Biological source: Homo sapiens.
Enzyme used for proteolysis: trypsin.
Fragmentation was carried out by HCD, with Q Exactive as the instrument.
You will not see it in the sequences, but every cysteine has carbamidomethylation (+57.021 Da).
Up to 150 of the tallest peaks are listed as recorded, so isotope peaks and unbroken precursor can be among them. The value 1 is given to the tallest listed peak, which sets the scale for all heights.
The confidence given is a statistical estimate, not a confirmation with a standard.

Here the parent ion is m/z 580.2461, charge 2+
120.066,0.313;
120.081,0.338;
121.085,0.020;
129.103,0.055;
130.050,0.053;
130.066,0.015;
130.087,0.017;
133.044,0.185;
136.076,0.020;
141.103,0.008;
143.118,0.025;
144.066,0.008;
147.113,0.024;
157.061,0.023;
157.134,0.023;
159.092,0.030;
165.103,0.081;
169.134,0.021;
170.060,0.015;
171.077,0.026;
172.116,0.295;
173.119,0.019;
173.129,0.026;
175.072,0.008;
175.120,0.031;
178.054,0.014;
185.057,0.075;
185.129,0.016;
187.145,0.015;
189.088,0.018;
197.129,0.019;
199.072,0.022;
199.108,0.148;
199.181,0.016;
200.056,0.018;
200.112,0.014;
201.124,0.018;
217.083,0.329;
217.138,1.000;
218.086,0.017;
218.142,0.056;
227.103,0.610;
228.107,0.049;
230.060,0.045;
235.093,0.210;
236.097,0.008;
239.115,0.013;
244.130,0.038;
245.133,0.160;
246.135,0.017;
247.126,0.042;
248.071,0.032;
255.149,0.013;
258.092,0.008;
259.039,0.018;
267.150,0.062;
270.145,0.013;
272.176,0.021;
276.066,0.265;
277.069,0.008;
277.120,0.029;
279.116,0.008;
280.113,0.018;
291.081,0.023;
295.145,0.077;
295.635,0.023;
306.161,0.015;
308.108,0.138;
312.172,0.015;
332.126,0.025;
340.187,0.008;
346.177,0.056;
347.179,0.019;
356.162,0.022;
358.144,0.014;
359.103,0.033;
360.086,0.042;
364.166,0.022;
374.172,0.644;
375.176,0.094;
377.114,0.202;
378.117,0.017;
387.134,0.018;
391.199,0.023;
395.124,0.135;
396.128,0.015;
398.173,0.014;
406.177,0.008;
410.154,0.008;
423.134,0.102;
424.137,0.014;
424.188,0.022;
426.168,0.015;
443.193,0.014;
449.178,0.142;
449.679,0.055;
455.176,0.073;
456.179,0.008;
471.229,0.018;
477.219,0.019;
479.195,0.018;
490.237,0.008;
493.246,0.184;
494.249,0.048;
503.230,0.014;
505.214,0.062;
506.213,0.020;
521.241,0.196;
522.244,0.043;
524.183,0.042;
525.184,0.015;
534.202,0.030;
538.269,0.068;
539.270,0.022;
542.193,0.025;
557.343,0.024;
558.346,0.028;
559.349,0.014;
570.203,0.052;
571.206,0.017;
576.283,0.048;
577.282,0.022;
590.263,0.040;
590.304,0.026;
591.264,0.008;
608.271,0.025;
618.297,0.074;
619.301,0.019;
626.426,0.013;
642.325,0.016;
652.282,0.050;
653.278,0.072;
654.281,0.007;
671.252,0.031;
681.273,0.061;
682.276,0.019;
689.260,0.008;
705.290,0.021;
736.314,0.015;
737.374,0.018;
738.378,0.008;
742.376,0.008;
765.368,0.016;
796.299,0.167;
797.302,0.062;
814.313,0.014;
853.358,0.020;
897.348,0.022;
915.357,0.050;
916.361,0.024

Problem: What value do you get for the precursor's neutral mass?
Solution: Computed: 1158.478 Da. Method: (m/z − 1.00728) × 2.

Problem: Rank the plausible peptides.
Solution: MIPEFFCDT (0.99)

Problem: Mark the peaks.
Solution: 120.066 y1; 120.081 immonium F; 121.085 immonium F isotope; 133.044 immonium C(cam); 217.083 y2-H2O; 217.138 a2; 218.086 y2-H2O isotope; 218.142 a2 isotope; 235.093 y2; 236.097 y2 isotope; 245.133 b2; 246.135 b2 isotope; 340.187 internal IPE; 356.162 internal PEF-H2O; 374.172 internal PEF; 375.176 internal PEF isotope; 377.114 y3-H2O; 378.117 y3-H2O isotope; 395.124 y3; 396.128 y3 isotope; 406.177 internal EFF-H2O; 423.134 internal FCD; 424.137 internal FCD isotope; 424.188 internal EFF; 455.176 internal FFC; 456.179 internal FFC isotope; 471.229 b4; 521.241 internal PEFF; 522.244 internal PEFF isotope; 524.183 y4-H2O; 525.184 y4-H2O isotope; 542.193 y4; 570.203 internal FFCD; 571.206 internal FFCD isotope; 590.304 a5; 618.297 b5; 619.301 b5 isotope; 671.252 y5-H2O; 681.273 internal PEFFC; 682.276 internal PEFFC isotope; 689.260 y5; 737.374 a6; 738.378 a6 isotope; 765.368 b6; 796.299 internal PEFFCD; 797.302 internal PEFFCD isotope; 897.348 y7-H2O; 915.357 y7; 916.361 y7 isotope

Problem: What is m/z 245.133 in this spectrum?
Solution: What appears at m/z 245.133 is b2, namely the first 2 residues (MI), charge 1+.

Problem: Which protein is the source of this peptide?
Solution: Interleukin-13 receptor subunit alpha-2 (IL13RA2, Q14627), residues 372 to 380.

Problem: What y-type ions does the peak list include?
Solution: y1, y2, y3, y4, y5 and y7.